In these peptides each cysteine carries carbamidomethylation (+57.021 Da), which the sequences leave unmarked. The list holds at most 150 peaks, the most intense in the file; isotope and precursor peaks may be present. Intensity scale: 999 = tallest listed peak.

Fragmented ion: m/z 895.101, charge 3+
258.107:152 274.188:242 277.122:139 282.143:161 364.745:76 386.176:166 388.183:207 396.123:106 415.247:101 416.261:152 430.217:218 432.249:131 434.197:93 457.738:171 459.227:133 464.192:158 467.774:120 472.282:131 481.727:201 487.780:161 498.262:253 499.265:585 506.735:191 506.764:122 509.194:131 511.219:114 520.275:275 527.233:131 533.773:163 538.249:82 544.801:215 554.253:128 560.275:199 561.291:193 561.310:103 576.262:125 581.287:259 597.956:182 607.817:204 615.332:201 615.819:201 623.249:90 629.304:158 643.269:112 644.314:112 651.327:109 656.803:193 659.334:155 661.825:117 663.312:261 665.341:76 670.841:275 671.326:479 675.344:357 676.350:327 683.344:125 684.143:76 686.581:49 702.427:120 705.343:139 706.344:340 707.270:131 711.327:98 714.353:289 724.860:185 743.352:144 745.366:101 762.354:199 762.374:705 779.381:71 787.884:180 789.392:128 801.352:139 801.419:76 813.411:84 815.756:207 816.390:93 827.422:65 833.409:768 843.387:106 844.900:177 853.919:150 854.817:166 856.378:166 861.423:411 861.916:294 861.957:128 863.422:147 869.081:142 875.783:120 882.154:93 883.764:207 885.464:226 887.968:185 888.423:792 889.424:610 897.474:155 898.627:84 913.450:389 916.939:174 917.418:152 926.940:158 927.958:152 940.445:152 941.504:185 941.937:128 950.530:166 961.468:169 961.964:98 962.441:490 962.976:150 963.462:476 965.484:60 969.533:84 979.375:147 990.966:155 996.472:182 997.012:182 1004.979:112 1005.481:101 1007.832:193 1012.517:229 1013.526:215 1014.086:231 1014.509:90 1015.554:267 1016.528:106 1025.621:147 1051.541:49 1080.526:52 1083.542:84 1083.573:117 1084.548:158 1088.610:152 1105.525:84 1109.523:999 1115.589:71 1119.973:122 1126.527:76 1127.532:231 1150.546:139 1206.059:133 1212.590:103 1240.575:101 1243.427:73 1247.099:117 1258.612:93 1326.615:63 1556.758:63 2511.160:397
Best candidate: TFHIGGTAQVAEQSFFEASNEGTVR (0.99)
Chemical formula: C117H175N33O40
Calculated mass: 2682.2674 Da
Protein's organism: Caulobacter vibrioides
Order taken from the database: T1-H3, G5-T7, A8-Q9, S14-F15, G22-T23, V24-R25
Peak labels: y10 = 1109.523 | y8 = 833.409 | y7 = 762.374 | b4 = 499.265 | y9 = 962.441 | b16^2 = 861.423 | b9 = 913.450 | y6 = 675.344 | b16^2 13C = 861.916 | b7 = 714.353 | b13^2 = 670.841 | y12-H2O^2 = 663.312 | y2 = 274.188 | b10 = 1012.517 | b10 13C = 1013.526 | y9^2 = 481.727 | y5 = 561.291 | b19-NH3^2 = 996.472 | b15^2 = 787.884 | b17-H2O^2 = 916.939 | b18^2 = 961.468 | b3 = 386.176 | b11-NH3^2 = 533.773 | b17-NH3^2 = 917.418 | b14-H2O^2 = 705.343 | y4 = 432.249 | b10^2 = 506.764 | b13-H2O^2 = 661.825 | int SFFE = 511.219 | b19^2 = 1004.979 | b12 = 1212.590 | b19^2 13C = 1005.481 | b18^2 13C = 961.964 | y8-NH3 = 816.390 | b11 = 1083.542 | b21^2 = 1126.527 | b15-NH3^2 = 779.381 | y12-NH3 = 1326.615 | b15-H2O = 1556.758

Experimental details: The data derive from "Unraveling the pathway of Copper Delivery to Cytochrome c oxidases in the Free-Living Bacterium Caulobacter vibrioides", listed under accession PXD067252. Sample from Caulobacter vibrioides NA1000. Conditions of this sample: strain: NA1000; material: whole cells. Protein digestion was performed with trypsin. Data acquired on timsTOF Pro.